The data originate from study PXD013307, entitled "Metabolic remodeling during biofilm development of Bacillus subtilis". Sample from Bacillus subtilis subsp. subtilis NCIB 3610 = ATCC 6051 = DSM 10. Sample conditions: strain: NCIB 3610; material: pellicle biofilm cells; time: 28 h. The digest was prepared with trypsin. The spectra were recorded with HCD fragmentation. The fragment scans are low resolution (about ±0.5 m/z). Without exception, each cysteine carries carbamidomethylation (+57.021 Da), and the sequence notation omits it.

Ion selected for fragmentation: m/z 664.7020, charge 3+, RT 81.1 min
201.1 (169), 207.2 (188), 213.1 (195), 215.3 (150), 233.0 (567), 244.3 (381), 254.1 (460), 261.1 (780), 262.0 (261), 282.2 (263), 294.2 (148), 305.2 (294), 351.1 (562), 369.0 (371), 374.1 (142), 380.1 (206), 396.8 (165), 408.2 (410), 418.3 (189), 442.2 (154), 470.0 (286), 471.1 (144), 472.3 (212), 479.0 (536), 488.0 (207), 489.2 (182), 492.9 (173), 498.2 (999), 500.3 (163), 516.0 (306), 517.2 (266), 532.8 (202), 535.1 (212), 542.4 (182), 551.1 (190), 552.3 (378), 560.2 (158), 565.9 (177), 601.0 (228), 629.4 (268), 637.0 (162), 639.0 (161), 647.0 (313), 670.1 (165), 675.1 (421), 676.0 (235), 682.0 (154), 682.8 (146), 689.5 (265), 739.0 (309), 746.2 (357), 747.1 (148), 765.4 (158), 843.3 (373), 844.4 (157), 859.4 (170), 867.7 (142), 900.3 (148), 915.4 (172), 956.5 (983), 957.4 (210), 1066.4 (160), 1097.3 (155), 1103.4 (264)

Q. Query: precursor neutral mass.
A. The m/z less the proton mass (1.00728), all multiplied by 3, is 1991.084 Da.

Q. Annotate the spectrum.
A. 254.1 is a3 | 305.2 is y3 | 369.0 is b4 | 479.0 is y10^2+ | 498.2 is b5-18 | 516.0 is b5 | 552.3 is y11^2+ | 675.1 is y7 | 676.0 is y7 isotope | 739.0 is y14^2+ | 746.2 is y8 | 747.1 is y8 isotope | 859.4 is y9 | 956.5 is y10 | 957.4 is y10 isotope | 1103.4 is y11

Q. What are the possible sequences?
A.
- [Gln->pyro-Glu]-QGISFIPYFPLASGLLTGK: 99%

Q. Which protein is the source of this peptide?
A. Uncharacterized oxidoreductase YccK (yccK, P46905), residues 198 to 216.

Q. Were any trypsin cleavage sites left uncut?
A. No.

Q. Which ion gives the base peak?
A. m/z 498.2 = b5-18; the first 5 residues (QGISF), charge 1+ after loss of water.